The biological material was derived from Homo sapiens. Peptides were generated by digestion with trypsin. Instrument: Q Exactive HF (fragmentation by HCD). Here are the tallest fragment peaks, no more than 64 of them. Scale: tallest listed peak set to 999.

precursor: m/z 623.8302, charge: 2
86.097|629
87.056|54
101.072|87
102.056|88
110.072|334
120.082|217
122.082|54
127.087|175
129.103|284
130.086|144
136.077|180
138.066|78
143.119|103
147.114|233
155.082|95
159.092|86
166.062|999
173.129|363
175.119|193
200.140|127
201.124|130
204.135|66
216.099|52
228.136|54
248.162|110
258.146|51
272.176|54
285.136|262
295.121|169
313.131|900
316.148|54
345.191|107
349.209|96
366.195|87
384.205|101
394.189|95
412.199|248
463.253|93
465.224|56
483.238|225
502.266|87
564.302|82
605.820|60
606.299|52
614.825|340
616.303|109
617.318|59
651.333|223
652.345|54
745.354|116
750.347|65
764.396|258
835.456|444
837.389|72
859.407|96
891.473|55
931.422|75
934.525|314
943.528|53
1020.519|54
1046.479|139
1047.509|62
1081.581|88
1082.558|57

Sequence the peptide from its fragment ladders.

Converting the precursor at m/z 623.8302 (2+) to neutral mass gives 1245.646 Da.

The y series goes from the C-terminus, and its starting value is water plus a proton (19.018):
y1 147.114: +128.096 = K
y2 248.162: +101.048 = T
y3 349.209: +101.047 = T
y4 463.253: +114.044 = N
y5 564.302: +101.049 = T
y6 651.333: +87.031 = S
y8 835.456: +184.123 = a gap that could be A + L/I
y9 934.525: +99.069 = V
y10 1081.581: +147.056 = F
Remaining mass between the last y ion and MH+: 165.07 = H with the terminal +27.99

b ions read from the N-terminal end; the starting point is a proton (1.007):
b1 166.062: +165.055 = H with the terminal +27.99
b2 313.131: +147.069 = F
b3 412.199: +99.068 = V
b4 483.238: +71.039 = A

Joining the ladders at b 483.238 and y 651.333: 113.09 = L/I

The matched peptide is (+27.99)-HFVALSTNTTK, calculated mass 1245.635 Da. The mass differences alone cannot distinguish L from I.

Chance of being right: 90%
Assignments: 86.10 imm(L/I); 87.06 imm(N); 110.07 imm(H); 120.08 imm(F); 129.10 y1-18; 130.09 y1-17; 138.07 a1; 147.11 y1; 166.06 b1; 173.13 LS-28 internal; 201.12 LS internal; 216.10 TN internal; 248.16 y2; 285.14 a2; 295.12 b2-18; 313.13 b2; 349.21 y3; 384.21 a3; 394.19 b3-18; 412.20 b3; 463.25 y4; 465.22 b4-18; 483.24 b4; 564.30 y5; 614.83 precursor-18^2; 651.33 y6; 835.46 y8; 934.53 y9; 1081.58 y10